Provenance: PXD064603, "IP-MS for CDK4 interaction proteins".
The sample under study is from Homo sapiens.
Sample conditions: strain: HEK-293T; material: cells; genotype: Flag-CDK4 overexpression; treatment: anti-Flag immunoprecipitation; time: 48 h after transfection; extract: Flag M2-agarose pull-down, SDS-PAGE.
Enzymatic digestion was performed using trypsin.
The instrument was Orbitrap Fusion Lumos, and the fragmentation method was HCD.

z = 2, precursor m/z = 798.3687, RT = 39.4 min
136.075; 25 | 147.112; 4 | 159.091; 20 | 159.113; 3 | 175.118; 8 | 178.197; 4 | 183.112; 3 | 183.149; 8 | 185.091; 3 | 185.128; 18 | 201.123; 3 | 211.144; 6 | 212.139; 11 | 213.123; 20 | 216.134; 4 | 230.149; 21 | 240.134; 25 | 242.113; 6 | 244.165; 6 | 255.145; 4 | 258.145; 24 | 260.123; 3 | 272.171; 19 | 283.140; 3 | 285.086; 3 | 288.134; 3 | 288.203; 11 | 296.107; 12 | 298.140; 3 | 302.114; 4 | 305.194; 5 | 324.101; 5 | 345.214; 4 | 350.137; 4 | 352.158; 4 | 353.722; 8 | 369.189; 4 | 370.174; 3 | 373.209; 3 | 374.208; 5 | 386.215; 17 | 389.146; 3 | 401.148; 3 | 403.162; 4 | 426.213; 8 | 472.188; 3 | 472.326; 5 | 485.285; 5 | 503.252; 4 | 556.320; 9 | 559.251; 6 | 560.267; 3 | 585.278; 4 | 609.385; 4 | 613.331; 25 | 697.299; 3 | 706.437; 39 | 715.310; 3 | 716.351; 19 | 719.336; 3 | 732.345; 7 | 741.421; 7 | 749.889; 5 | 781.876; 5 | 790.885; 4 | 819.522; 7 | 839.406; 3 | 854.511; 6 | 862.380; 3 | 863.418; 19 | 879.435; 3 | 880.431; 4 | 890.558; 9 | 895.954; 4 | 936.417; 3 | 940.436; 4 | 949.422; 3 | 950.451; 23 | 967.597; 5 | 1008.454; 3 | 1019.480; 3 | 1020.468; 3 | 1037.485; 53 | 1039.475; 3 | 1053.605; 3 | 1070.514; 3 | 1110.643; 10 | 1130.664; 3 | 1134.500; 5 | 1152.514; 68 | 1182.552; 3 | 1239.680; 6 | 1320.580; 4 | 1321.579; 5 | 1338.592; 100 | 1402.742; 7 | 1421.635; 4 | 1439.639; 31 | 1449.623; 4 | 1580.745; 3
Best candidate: (cam)-VTWDSSFC(cam)AVNPR
Assignment confidence: likely, 80%
Other contenders: n/a
Observed mass: 1594.723 Da
Assignments:
| m/z | ion |
|---|---|
| 1338.592 | y11 |
| 1152.514 | y10 |
| 1037.485 | y9 |
| 1439.639 | y12 |
| 240.134 | b2-H2O |
| 258.145 | b2 |
| 950.451 | y8 |
| 230.149 | a2 |
| 159.091 | imm W |
| 863.418 | y7 |
| 272.171 | y2 |
| 716.351 | y6 |
| 386.215 | y3 |
| 556.320 | y5 |
| 175.118 | y1 |
| 426.213 | b3-H2O |
| 559.251 | b4 |
| 485.285 | y4 |
| 1134.500 | y10-H2O |
| 1321.579 | y11-H2O M+1 |
| 1320.580 | y11-H2O |
| 302.114 | WD internal |
| 369.189 | y3-NH3 |
| 255.145 | y2-NH3 |
| 403.162 | TWD internal |
| 288.134 | TW internal |
| 1019.480 | y9-H2O |
| 862.380 | b7-H2O |
| 389.146 | WDS internal |
| 715.310 | b6-H2O |